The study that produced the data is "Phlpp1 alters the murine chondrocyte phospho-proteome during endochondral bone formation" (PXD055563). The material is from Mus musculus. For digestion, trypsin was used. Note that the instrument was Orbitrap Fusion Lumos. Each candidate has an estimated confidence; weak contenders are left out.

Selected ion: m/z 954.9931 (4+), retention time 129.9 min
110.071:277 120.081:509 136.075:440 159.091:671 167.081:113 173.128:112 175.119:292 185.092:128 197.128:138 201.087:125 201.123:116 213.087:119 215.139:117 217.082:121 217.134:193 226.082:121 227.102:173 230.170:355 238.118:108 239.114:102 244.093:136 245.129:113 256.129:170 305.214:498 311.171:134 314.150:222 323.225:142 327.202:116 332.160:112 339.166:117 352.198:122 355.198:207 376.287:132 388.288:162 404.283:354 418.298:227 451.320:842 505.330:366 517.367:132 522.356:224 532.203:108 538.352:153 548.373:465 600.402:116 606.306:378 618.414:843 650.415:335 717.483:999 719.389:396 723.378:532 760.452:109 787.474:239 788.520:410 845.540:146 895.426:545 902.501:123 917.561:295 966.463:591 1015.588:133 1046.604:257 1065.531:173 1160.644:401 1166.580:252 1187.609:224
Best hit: (tmtpro)-VTLVAEENPFSMGMLLSEEC(cam)FILDHGAAK(tmtpro)
Est. probability: 99%
Precursor error: -0.0 ppm; Bond coverage: 14 of 28; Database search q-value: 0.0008; Source protein: Scinderin (Scin, Q60604); Organism: Mus musculus; Measured neutral mass: 3815.943 Da; Order not fixed by the main ion series: P9-I22, G26-A27
Ion assignments: 110.071: imm(H), 120.081: imm(F), 173.128: internal LS-CO, 197.128: internal TL-H2O, 201.087: internal AE, 201.123: internal LS, 215.139: internal TL, 217.082: internal SE, 217.134: internal PF-CO, 226.082: internal EN-H2O, 244.093: internal EN, 245.129: internal PF, 305.214: tag ion, 314.150: internal PFS-H2O, 332.160: internal PFS, 376.287: a1, 404.283: b1, 451.320: y1, 505.330: b2, 522.356: y2, 600.402: b3-H2O, 618.414: b3, 650.415: y4, 717.483: b4, 787.474: y5, 788.520: b5, 902.501: y6, 917.561: b6, 1015.588: y7, 1046.604: b7, 1160.644: b8